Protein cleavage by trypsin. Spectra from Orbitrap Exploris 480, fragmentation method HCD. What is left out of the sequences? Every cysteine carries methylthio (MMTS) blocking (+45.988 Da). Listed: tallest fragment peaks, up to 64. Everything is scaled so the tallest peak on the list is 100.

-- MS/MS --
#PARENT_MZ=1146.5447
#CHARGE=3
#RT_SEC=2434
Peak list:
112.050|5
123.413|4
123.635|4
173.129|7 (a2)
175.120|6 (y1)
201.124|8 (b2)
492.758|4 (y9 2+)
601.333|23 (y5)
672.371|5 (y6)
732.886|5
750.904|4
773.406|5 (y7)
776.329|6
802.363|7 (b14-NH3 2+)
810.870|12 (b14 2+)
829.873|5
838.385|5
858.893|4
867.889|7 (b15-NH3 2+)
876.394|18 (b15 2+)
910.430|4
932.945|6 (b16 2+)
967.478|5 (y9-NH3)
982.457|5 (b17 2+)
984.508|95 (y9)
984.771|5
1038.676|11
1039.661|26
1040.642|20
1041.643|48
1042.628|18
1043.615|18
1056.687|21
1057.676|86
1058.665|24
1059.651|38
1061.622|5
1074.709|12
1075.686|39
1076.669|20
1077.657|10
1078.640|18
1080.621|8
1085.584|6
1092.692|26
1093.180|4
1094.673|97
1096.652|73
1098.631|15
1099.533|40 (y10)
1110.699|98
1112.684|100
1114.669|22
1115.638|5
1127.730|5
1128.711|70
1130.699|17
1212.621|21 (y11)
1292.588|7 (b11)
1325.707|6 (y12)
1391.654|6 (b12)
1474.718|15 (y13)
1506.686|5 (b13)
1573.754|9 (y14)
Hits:
#1 TVEDNGMLRFEVDNMIVCLIDPNTAPLSER (prob. 0.99)
Chemical formula: C145H237N39O49S4 | Monoisotopic mass: 3436.6135 Da | Precursor mass error: -0.4 ppm | Intensity explained: 24% | Backbone bonds with an ion: 16 of 29 | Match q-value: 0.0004 | Precursor neutral mass: 3436.612 Da